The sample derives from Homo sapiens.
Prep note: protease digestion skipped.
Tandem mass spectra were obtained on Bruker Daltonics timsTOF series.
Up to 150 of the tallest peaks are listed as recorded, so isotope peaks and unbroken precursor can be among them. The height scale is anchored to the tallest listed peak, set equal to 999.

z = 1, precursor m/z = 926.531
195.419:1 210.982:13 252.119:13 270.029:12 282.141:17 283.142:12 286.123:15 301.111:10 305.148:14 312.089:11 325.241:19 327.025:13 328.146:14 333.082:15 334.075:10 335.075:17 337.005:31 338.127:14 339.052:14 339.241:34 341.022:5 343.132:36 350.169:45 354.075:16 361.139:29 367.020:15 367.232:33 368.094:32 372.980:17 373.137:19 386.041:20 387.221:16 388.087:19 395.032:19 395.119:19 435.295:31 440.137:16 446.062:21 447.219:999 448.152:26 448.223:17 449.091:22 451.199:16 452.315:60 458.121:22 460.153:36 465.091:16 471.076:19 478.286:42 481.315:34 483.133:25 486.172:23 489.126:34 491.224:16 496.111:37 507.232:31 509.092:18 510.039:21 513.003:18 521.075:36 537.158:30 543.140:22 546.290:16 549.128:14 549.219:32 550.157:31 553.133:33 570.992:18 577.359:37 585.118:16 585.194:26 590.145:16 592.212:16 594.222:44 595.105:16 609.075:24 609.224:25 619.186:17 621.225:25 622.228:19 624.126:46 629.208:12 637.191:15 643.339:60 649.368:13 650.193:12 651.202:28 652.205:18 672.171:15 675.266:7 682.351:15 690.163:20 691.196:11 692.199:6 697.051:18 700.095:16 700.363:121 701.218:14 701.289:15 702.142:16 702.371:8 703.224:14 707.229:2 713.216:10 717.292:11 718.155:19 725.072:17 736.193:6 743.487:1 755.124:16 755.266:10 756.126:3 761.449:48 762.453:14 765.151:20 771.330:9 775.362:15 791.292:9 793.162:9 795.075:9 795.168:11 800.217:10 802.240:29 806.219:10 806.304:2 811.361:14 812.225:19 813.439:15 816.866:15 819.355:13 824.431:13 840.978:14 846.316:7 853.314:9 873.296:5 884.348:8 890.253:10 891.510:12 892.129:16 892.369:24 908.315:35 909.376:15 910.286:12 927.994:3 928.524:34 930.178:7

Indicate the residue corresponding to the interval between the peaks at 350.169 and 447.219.
Delta = 97.050; match: proline (P) (residue mass 97.053).

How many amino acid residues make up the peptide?
Length: 9 residues.

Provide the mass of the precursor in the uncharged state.
925.524 Da [(m/z − 1.00728) × 1].

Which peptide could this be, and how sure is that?
LLGPVPPSF (confidence 0.99)

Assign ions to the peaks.
282.14 = internal-PPS | 350.17 = y3+ | 367.23 = internal-LGPV | 447.22 = y4+ | 448.22 = y4+ iso1 | 546.29 = y5+ | 577.36 = b6+ | 643.34 = y6+ | 682.35 = y7-H2O+ | 700.36 = y7+ | 761.45 = b8+ | 762.45 = b8+ iso1 | 813.44 = y8+

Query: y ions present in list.
y3, y4, y5, y6, y7 and y8.